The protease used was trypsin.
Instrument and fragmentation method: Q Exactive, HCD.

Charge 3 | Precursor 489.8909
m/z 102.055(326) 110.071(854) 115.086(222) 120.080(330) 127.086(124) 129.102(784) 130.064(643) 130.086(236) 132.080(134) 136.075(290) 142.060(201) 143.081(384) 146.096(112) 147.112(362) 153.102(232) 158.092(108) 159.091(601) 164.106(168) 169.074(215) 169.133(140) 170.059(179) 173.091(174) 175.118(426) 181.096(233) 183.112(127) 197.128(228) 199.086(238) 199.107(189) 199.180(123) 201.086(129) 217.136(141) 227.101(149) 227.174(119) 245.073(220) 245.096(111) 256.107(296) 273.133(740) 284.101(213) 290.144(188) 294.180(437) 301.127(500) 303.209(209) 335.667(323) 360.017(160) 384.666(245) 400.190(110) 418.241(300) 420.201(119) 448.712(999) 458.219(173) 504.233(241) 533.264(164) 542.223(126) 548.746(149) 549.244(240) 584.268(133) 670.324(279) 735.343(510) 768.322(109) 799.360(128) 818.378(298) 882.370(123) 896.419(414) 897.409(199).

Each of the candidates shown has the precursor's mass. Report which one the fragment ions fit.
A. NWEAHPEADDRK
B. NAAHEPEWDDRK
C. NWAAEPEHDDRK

Choice C (NWAAEPEHDDRK).

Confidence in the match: secure
Annotated peaks:
102.055,imm(E)
110.071,imm(H)
115.086,int AA-CO
129.102,y1-H2O
130.086,y1-NH3
143.081,int AA
147.112,y1
159.091,imm(W)
173.091,int AE-CO
199.107,int EP-CO
201.086,int AE
227.101,int EP
273.133,a2
284.101,b2-NH3
301.127,b2
303.209,y2
335.667,y5++
400.190,y6++
418.241,y3
448.712,y7++
504.233,y8-H2O++
533.264,y4
548.746,y9++
584.268,y10++
670.324,y5
799.360,y6
896.419,y7